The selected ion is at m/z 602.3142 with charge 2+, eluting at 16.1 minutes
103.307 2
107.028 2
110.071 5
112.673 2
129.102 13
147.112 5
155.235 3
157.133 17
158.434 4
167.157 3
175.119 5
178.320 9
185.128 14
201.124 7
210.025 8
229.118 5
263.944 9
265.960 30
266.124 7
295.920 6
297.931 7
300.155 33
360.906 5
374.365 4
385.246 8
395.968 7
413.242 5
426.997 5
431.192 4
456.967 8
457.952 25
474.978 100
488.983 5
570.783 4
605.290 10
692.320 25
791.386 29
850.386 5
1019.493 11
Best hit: LADIVSSENQK (99%)
PTMs: none
Elemental formula: C50H86N14O20
Matched intensity: 37%
Bond coverage: 6 of 10
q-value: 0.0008
Fragment ions: 129.102 y1-H2O | 147.112 y1 | 157.133 a2 | 185.128 b2 | 300.155 b3 | 385.246 a4 | 413.242 b4 | 605.290 y5 | 692.320 y6 | 791.386 y7 | 1019.493 y9

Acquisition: Origin (species): Xenopus laevis. Sample details: material: egg extract replicating chromatin; fraction: band 08. Proteolysis was carried out with trypsin. Run on Orbitrap Fusion Lumos.